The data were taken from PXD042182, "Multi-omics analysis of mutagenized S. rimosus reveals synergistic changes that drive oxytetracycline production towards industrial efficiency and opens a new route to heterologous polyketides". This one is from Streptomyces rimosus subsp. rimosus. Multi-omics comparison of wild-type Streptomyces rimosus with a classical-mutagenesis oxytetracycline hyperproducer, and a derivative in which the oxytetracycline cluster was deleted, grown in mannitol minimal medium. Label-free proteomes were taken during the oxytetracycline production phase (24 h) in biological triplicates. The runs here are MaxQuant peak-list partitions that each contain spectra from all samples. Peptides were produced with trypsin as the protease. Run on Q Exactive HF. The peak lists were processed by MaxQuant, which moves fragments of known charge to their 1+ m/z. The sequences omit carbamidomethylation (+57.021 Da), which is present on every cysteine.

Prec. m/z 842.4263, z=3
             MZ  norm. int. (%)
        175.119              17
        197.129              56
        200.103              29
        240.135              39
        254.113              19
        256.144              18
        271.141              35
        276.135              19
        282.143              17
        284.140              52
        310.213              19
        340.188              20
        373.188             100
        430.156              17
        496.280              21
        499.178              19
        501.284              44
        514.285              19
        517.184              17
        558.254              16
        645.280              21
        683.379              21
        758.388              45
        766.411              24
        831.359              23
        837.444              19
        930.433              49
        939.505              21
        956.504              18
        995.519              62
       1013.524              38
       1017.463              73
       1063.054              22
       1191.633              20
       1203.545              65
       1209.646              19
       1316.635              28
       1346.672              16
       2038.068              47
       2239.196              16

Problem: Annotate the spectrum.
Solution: 197.13: int(PV) | 200.10: b2 | 240.14: int(AAP) | 254.11: b3-NH3 | 256.14: int(PW-CO) | 271.14: b3 | 276.14: y2 | 284.14: int(PW) | 310.21: int(PVL) | 373.19: y3 | 501.28: y4 | 514.29: int(PTTLT) | 683.38: b7 | 758.39: y7 | 766.41: b8-H2O | 837.44: b9-H2O | 930.43: y9 | 956.50: b10 | 995.52: b11-H2O | 1013.52: b11 | 1017.46: y10 | 1191.63: b13-H2O | 1203.55: y11 | 1209.65: b13 | 1316.64: y12

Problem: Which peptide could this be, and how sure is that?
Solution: QAAPTTLTATGPVLWSGDGAEKPWA
Confidence: 0.99

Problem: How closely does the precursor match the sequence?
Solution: We calculate m/z 842.4272, so the error is -1.1 ppm.

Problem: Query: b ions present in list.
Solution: b2, b3, b7, b10, b11 and b13.

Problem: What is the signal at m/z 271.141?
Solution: Identity of m/z 271.141: b3 - the first 3 residues (QAA), charge 1+.